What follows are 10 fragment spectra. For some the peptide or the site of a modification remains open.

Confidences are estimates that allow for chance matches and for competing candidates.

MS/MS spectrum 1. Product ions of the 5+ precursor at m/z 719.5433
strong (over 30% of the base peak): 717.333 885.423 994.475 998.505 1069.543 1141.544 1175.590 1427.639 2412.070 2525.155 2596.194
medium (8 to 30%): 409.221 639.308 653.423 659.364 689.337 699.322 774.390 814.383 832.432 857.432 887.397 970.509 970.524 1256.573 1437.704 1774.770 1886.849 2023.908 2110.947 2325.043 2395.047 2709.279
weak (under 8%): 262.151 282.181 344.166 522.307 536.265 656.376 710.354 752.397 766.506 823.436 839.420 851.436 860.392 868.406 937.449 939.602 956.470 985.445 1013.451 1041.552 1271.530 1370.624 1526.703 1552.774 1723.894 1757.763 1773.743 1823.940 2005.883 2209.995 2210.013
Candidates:
1. ENRPGYPAIAISDVSHISC(cam)VGNDFGYDHIFSR (99%)
Theoretical neutral mass: 3592.6794 Da
Bonds covered: 23 of 31
Marked peaks:
y2	262.151
y3	409.221
y4	522.307
y5	659.364
y6	774.390
y7	937.449
y8	994.475
y9	1141.544
y10	1256.573
y11	1370.624
y12	1427.639
y13	1526.703
y16	1886.849
y17	2023.908
y18	2110.947
y19	2210.013
y20	2325.043
y21	2412.070
y22	2525.155
y23	2596.194
y24	2709.279
b6	717.333
b7	814.383
b8	885.423
b9	998.505
b10	1069.543
y17-H2O	2005.883
y21-NH3	2395.047
b6-H2O	699.322
b15-H2O	1552.774
a6	689.337
a8	857.432
a9	970.509
a10	1041.552
internal-PAI	282.181

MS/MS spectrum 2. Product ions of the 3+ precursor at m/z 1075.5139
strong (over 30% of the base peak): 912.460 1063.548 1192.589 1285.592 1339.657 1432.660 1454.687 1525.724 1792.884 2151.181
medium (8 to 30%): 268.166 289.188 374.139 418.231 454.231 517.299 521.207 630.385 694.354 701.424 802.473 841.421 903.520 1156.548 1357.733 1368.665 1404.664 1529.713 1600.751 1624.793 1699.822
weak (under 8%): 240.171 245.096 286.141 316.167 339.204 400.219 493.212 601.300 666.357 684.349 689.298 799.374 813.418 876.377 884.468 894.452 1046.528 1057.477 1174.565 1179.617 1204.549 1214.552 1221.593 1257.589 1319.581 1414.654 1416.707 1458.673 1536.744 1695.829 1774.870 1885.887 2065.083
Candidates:
1. LDGASLHFAPM(ox)EFPAVADFEC(cam)TTALVEAAK (99%)
Theoretical neutral mass: 3223.5206 Da
Bonds covered: 21 of 29
Marked peaks:
y3	289.188
y4	418.231
y5	517.299
y6	630.385
y7	701.424
y8	802.473
y9	903.520
y10	1063.548
y11	1192.589
y12	1339.657
y13	1454.687
y14	1525.724
y15	1624.793
y16	1695.829
y17	1792.884
b3	286.141
b7	694.354
b8	841.421
b9	912.460
b11	1156.548
b12	1285.592
b13	1432.660
b14	1529.713
b15	1600.751
b16	1699.822
b18	1885.887
y4-H2O	400.219
y10-NH3	1046.528
y17-H2O	1774.870
y23-NH3++	1257.589
b9-H2O	894.452
b12-CH4SO	1221.593
b13-CH4SO	1368.665
b13-H2O	1414.654
b15-CH4SO	1536.744
a7	666.357
a9	884.468
a13	1404.664
internal-PM(ox)	245.096
internal-PAV	268.166
internal-FAP	316.167
internal-PAVA	339.204
internal-PM(ox)E	374.139
internal-PAVAD	454.231
internal-PM(ox)EF	521.207
internal-PAVADF	601.300
internal-PM(ox)EFPA	689.298

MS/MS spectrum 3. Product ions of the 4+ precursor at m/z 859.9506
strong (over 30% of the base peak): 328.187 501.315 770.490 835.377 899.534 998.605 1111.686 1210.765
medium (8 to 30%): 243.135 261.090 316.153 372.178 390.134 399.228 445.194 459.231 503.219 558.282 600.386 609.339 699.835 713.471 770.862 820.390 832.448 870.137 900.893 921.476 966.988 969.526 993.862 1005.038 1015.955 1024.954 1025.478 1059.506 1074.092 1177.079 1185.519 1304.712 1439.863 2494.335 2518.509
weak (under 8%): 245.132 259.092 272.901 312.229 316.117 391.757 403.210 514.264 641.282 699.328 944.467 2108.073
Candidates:
1. DVLMEEIIANYHANAQDAEVVLVEGLVPTRK (90%)
Theoretical neutral mass: 3435.7708 Da
Bonds covered: 12 of 30
Marked peaks:
y4	501.315
y5	600.386
y6	713.471
y7	770.490
y8	899.534
y9	998.605
y10	1111.686
y11	1210.765
y18++	969.526
y23	2494.335
b3	328.187
b4	459.231
internal-EI	243.135
internal-LM	245.132
internal-EE	259.092
internal-ME	261.090
internal-VVL	312.229
internal-DAE	316.117
internal-EEI	372.178
internal-MEE	390.134
internal-AEVV	399.228
internal-LMEE	503.219

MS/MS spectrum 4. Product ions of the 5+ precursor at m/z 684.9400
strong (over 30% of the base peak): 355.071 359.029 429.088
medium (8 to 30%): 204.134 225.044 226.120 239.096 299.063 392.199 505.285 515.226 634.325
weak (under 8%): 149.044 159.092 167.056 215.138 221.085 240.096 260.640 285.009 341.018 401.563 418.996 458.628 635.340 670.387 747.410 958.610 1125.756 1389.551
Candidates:
1. DKLEAITEWTAENVHHAIQATADELEIGMGK (60%)
2. anything else (40%)
Marked peaks:
y2	204.134
y4	392.199
y5	505.285
y6	634.325
y7	747.410
b6	670.387
b2-H2O	226.120
imm(W)	159.092

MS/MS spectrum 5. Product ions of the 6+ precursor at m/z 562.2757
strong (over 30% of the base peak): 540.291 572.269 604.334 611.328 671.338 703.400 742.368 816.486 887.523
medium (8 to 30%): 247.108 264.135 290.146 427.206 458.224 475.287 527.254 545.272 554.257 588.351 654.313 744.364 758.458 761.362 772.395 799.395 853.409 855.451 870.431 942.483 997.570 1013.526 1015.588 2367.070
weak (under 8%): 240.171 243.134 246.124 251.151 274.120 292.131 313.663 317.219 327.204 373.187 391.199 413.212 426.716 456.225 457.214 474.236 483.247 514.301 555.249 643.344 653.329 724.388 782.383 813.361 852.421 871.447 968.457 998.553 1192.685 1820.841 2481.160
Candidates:
1. QYVTALNVIHYMHDKYSYEASLMALHDR (90%)
Theoretical neutral mass: 3367.6118 Da
Bonds covered: 12 of 27
Marked peaks:
y2	290.146
y3	427.206
y4	540.291
y5	611.328
y6	742.368
y7	855.451
y8	942.483
y9	1013.526
y16++	968.457
y19	2367.070
b2	292.131
b3	391.199
b2-H2O	274.120
b3-H2O	373.187
b4-H2O	474.236
b5-H2O	545.272
b7-H2O	772.395
a2	264.135
internal-LNV	327.204

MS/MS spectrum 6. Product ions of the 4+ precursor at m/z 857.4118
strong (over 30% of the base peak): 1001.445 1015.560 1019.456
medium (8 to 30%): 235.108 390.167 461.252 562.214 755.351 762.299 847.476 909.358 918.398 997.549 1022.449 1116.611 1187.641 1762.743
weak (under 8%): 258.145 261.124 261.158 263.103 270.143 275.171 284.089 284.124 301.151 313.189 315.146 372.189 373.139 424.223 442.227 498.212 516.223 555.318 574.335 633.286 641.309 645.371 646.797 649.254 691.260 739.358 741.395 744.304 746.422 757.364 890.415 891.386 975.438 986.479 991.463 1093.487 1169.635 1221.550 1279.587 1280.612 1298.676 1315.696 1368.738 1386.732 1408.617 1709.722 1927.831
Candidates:
1. DFIQHNYTPYEGDEAFLAQATPATTALWQK (99%)
Theoretical neutral mass: 3425.6204 Da
Bonds covered: 20 of 29
Marked peaks:
y2	275.171
y3	461.252
y4	574.335
y5	645.371
y6	746.422
y7	847.476
y9	1015.560
y10	1116.611
y11	1187.641
y12	1315.696
y13	1386.732
b2	263.103
b5	641.309
b6	755.351
b7	918.398
b8	1019.456
b10	1279.587
b11	1408.617
b14	1709.722
b16	1927.831
y2-NH3	258.145
y9-H2O	997.549
y11-H2O	1169.635
y12-NH3	1298.676
y13-H2O	1368.738
y14-H2O++	741.395
b8-H2O	1001.445
b15-H2O	1762.743
a2	235.108
a7	890.415
a8	991.463
internal-PY	261.124
internal-QAT	301.151
internal-LAQ	313.189
internal-WQ	315.146
internal-AQAT	372.189
internal-GDEA	373.139
internal-PYE	390.167
internal-PATTA	442.227
internal-HNYT	516.223
internal-PATTAL	555.318
internal-PYEGD	562.214
internal-PYEGDE	691.260

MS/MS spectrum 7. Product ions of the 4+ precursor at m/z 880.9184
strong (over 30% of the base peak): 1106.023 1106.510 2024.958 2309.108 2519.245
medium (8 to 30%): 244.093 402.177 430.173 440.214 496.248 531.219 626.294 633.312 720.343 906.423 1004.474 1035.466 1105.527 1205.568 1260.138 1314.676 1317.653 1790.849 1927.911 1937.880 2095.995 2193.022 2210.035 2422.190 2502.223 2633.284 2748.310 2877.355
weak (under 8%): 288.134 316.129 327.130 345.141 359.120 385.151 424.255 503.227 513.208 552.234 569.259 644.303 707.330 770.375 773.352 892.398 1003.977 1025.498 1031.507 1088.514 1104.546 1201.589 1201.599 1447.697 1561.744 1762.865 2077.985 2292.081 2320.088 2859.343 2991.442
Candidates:
1. GGEWTLEDNPLVNAPHTQNELVAEWSHGYTR (99%)
Theoretical neutral mass: 3519.6444 Da
Bonds covered: 23 of 30
Protein match: Glycine dehydrogenase (decarboxylating) (gcvP, A0A7H8UD56)
Organism: Enterobacter cloacae
Marked peaks:
y4	496.248
y5	633.312
y6	720.343
y7	906.423
y8	1035.466
y9	1106.510
y10	1205.568
y12	1447.697
y13	1561.744
y15	1790.849
y16	1927.911
y17	2024.958
y18	2095.995
y19	2210.035
y19++	1105.527
y20	2309.108
y20+++	770.375
y21	2422.190
y22	2519.245
y23	2633.284
y24	2748.310
y25	2877.355
b3	244.093
b4	430.173
b5	531.219
b6	644.303
b7	773.352
y17-H2O++	1003.977
y17-NH3++	1004.474
y18-H2O	2077.985
y19-NH3	2193.022
y20-NH3	2292.081
y22-NH3	2502.223
y25-H2O	2859.343
b5-H2O	513.208
b6-H2O	626.294
a4	402.177
a5	503.227
internal-WT	288.134
internal-EW	316.129
internal-DNP	327.130
internal-EDN	359.120
internal-NPLV	424.255
internal-DNPL	440.214
y19++ M+1	1106.023

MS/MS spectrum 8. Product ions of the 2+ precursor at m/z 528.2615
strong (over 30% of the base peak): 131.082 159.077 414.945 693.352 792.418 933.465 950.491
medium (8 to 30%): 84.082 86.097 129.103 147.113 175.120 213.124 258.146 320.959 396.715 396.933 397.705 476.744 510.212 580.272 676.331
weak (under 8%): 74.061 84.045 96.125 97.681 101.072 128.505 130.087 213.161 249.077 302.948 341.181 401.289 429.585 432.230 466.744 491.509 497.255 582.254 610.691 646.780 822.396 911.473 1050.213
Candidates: unassigned

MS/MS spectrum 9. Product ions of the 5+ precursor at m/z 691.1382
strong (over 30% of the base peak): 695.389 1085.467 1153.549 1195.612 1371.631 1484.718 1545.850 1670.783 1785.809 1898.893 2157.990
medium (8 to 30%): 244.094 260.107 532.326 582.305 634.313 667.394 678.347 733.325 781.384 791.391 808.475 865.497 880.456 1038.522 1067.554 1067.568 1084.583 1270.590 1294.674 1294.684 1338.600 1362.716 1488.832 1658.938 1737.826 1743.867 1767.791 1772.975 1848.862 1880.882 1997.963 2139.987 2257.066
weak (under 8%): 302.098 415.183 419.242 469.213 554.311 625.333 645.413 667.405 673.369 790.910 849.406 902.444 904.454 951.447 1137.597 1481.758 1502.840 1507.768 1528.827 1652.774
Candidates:
1. YPAHLIIGSDQVC(cam)VLDGEITGKPHTEENAC(cam)K (99%)
Theoretical neutral mass: 3450.6548 Da
Bonds covered: 15 of 30
Protein match: 7-methyl-GTP pyrophosphatase (maf, A0A7H8ULM2)
Organism: Enterobacter cloacae
Marked peaks:
y9	1085.467
y11	1270.590
y12	1371.631
y13	1484.718
y15	1670.783
y16	1785.809
y17	1898.893
y18	1997.963
y19	2157.990
y20	2257.066
b5	582.305
b6	695.389
b7	808.475
b8	865.497
b10	1067.554
b11	1195.612
b12	1294.684
y15-H2O	1652.774
y16-H2O	1767.791
y17-H2O	1880.882
y19-H2O	2139.987
a5	554.311
a6	667.394
internal-DQ	244.094
internal-VC(cam)	260.107
internal-DGE	302.098
internal-LDGE	415.183
internal-PAHL	419.242
internal-PAHLI	532.326
internal-PAHLII	645.413

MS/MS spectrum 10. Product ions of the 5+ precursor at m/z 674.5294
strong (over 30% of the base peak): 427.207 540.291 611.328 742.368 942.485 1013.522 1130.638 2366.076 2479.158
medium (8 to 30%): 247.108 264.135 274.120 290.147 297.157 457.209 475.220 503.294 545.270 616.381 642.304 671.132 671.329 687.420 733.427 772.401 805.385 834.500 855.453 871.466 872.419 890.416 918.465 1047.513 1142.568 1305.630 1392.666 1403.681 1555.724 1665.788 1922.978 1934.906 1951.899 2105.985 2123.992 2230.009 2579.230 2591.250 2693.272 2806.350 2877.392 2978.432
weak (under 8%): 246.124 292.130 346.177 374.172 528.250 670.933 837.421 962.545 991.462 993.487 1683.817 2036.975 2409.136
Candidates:
1. QYVTALNVIHYMHDKYSYEASLMALHDR (99%)
Theoretical neutral mass: 3367.6118 Da
Bonds covered: 20 of 27
Marked peaks:
y2	290.147
y3	427.207
y4	540.291
y5	611.328
y6	742.368
y7	855.453
y8	942.485
y9	1013.522
y10	1142.568
y11	1305.630
y12	1392.666
y13	1555.724
y14	1683.817
y18	2230.009
y21	2579.230
y22	2693.272
y23	2806.350
y23++	1403.681
y24	2877.392
y25	2978.432
y25+++	993.487
b2	292.130
b2-H2O	274.120
b3-NH3	374.172
b4-NH3	475.220
b5-H2O	545.270
b7-H2O	772.401
b8-H2O	871.466
b20-H2O	2409.136
a2	264.135
prec-H2O^5	670.933
prec-NH3^5	671.132
prec-NH3^5 M+1	671.329

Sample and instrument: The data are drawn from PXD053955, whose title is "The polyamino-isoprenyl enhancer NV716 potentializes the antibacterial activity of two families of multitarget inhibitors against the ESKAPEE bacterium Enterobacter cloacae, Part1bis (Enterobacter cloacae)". organism=Enterobacter cloacae. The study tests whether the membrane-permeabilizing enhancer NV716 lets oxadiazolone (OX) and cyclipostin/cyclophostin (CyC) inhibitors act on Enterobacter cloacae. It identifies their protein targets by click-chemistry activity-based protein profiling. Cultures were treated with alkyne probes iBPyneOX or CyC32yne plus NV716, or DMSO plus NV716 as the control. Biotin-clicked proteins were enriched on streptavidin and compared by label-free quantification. Digested with trypsin. Acquired on Q Exactive Plus. Charge deconvolution was applied to those fragments whose charge was readable.